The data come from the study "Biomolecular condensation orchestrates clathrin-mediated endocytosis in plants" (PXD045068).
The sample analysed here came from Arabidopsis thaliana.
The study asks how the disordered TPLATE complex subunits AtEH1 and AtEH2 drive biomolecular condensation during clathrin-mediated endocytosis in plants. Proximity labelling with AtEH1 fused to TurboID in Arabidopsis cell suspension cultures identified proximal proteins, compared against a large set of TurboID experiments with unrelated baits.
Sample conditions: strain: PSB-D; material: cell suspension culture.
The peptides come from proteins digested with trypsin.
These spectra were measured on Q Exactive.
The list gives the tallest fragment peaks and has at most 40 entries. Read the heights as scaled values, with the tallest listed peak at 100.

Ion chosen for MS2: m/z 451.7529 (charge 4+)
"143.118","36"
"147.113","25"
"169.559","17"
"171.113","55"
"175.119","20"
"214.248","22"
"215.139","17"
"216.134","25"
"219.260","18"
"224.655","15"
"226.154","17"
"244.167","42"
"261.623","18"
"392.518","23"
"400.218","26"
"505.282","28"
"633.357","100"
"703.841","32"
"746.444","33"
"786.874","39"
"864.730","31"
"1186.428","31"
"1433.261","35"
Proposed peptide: none found